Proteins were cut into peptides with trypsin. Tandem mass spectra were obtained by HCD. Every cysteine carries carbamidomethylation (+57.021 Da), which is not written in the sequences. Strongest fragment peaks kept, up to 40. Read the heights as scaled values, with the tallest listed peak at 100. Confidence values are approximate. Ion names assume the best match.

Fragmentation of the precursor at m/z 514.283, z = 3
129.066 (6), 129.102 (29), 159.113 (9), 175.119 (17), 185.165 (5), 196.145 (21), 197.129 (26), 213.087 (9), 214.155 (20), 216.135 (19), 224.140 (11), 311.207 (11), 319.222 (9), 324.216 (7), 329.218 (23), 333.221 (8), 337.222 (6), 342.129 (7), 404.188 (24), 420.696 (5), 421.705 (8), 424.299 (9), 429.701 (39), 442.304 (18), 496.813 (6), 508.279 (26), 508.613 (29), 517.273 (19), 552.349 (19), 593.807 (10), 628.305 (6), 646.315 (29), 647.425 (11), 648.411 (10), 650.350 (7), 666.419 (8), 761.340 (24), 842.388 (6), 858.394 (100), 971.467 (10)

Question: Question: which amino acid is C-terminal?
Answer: Arginine, written R.

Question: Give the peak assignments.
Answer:
- y7, 858.394
- y7^2+, 429.701
- y5, 646.315
- precursor-H2O^3+ M+1, 508.613
- precursor-H2O^3+, 508.279
- y3, 404.188
- y6, 761.340
- LSK internal, 329.218
- a2, 214.155
- y4, 517.273
- SK internal, 216.135
- b5-H2O, 552.349
- ILSK internal, 442.304
- y1, 175.119
- b2-H2O, 224.140
- LSK-H2O internal, 311.207
- y10^2+, 593.807
- PD internal, 213.087
- b6-NH3, 666.419
- b6-H2O^2+, 333.221
- PDE internal, 342.129
- y11^2+, 650.350
- y5-H2O, 628.305
- b3-H2O, 337.222
- y7-H2O^2+, 420.696

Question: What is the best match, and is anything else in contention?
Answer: QILSKIPDEINDR
Estimated probability: 99%

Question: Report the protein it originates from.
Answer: Programmed cell death protein 10 (PDCD10, Q9BUL8), residues 112 to 124.